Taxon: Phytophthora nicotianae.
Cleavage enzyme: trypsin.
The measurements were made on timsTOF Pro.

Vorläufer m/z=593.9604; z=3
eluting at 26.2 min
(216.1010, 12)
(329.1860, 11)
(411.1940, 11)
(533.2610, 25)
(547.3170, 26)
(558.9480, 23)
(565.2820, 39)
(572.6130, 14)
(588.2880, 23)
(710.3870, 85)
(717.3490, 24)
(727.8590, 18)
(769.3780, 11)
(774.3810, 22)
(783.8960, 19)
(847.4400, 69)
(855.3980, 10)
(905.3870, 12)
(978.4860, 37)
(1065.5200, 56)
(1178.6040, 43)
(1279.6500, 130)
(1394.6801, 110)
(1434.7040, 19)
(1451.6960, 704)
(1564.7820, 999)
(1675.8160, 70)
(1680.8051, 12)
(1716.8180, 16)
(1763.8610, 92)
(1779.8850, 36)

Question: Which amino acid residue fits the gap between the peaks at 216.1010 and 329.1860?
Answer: The spacing comes out at 113.0850. That corresponds to leucine or isoleucine (L/I), residue mass 113.0841.

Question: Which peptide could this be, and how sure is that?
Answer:
1. SQLGDTLSMHYTGTLR, probability 99%

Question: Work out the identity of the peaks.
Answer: 1564.7820 -> y14, 1451.6960 -> y13, 1279.6500 -> y11, 1394.6801 -> y12, 710.3870 -> y6, 1675.8160 -> y15-17, 847.4400 -> y7, 1065.5200 -> y9, 1178.6040 -> y10, 978.4860 -> y8, 1779.8850 -> parent, 547.3170 -> y5, 533.2610 -> y9(2+), 717.3490 -> y13-18(2+), 588.2880 -> parent-17(3+), 774.3810 -> y14-17(2+), 216.1010 -> b2, 329.1860 -> b3